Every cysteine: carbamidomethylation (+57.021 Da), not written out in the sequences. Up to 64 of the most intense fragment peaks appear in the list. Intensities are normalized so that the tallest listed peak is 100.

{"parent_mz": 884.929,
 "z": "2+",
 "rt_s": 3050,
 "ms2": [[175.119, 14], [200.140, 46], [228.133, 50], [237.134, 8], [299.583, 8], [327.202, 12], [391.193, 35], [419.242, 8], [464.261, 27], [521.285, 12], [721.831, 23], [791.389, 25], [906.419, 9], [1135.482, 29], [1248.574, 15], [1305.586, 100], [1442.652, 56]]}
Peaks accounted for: 1305.586 is y12, 1442.652 is y13, 228.133 is b2, 200.140 is a2, 391.193 is y3, 1135.482 is y10, 464.261 is b4, 791.389 is y7, 721.831 is y13(2+), 1248.574 is y11, 175.119 is y1, 521.285 is b5, 327.202 is b3, 906.419 is y8, 237.134 is int(VH)
Rank 1: NIVHGINDDTIADTDR (prob. 0.99)
PTMs: none | Calculated mass: 1767.8388 Da | Bond coverage: 9 of 15 | Precursor neutral mass: 1767.843 Da

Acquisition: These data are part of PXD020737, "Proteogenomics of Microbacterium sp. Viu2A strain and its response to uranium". Sampled organism(s): Microbacterium sp. Recorded for this sample: strain: Viu2A. The digest was prepared with trypsin. For these measurements the instrument was Q Exactive HF.